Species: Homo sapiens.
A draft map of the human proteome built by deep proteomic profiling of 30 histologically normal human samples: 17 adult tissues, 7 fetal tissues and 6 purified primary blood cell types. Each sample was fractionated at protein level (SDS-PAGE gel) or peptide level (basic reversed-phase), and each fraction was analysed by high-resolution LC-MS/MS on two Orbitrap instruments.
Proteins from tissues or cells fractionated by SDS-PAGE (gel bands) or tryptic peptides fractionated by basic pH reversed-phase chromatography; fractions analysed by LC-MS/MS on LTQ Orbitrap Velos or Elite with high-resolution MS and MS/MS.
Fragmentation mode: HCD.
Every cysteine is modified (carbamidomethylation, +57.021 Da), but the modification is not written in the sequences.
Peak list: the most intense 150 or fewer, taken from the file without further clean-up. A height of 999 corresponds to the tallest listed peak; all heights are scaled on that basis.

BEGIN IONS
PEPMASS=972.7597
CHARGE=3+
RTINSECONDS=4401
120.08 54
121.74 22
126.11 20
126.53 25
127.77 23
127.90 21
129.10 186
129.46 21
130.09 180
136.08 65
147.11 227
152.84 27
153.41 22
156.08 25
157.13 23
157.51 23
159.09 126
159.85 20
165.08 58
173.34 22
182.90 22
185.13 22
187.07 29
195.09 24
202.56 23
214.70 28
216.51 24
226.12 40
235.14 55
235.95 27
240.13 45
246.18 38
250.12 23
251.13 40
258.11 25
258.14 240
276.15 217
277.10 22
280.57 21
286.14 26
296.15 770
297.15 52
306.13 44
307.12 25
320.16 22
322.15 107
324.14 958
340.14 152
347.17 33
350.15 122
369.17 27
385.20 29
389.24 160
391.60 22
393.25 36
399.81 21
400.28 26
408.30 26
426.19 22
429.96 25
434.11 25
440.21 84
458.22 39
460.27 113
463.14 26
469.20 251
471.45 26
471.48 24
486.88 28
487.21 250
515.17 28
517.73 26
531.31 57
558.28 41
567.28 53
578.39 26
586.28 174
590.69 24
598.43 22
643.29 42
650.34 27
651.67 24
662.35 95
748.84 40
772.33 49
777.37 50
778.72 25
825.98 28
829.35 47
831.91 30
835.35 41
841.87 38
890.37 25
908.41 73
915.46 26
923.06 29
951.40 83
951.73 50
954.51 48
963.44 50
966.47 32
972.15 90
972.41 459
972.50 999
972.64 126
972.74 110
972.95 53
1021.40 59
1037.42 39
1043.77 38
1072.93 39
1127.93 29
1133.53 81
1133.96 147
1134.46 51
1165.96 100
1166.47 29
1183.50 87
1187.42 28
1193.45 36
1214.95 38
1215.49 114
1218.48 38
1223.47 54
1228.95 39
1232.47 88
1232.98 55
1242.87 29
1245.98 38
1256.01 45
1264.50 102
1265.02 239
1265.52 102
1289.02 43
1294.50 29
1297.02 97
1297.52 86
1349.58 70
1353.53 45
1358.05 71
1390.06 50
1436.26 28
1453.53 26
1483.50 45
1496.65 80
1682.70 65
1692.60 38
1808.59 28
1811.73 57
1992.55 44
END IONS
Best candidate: HWYVGEGM[Oxidation]EEGEFSEAREDMAALEK
ID confidence: 99%
Chemical formula: C125H182N32O45S2; Monoisotopic mass: 2915.2378 Da; Precursor mass error: +6.7 ppm; Intensity explained: 45%; Measured neutral mass: 2915.257 Da; Stretches of unproven order: M8-E10, G11-E12, F13-E15, A16-E18
Fragment assignments: 120.08 imm(F), 129.10 y1-H2O, 130.09 y1-NH3, 136.08 imm(Y), 147.11 y1, 157.13 int AL-CO, 159.09 imm(W), 185.13 int AL, 187.07 int GE, 258.14 y2-H2O, 276.15 y2, 286.14 int VGE, 296.15 a2, 297.15 a2 13C, 306.13 b2-H2O, 320.16 int YVG, 322.15 b5²⁺, 324.14 b2, 350.15 int WY, 385.20 int AALE, 389.24 y3, 460.27 y4, 463.14 int EGM[Oxidation]E, 469.20 b3-H2O, 487.21 b3, 531.31 y5, 558.28 y10-H2O²⁺, 567.28 y10²⁺, 586.28 b4, 643.29 b5, 662.35 y6, 748.84 y13²⁺, 772.33 b6, 777.37 y7, 829.35 b7, 841.87 y15²⁺, 1127.93 b19²⁺, 1193.45 b20²⁺, 1256.01 b22-NH3²⁺, 1264.50 b22²⁺, 1390.06 y24²⁺